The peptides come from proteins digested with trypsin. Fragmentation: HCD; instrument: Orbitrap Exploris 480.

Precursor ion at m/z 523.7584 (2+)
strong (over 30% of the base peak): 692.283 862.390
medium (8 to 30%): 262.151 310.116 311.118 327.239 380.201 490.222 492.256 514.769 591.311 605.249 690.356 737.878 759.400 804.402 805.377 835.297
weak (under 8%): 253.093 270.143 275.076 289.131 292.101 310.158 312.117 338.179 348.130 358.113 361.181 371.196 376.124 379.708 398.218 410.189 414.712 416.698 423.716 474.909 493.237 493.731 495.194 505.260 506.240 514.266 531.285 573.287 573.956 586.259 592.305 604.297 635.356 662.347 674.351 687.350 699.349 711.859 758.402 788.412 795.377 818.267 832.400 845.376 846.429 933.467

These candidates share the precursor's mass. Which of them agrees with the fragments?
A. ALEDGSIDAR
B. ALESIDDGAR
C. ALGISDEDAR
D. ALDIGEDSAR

Answer: C

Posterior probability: 99%
Annotation: y8 at 862.390, y6 at 692.283, y7 at 805.377, y4 at 490.222, y5 at 605.249, y3 at 361.181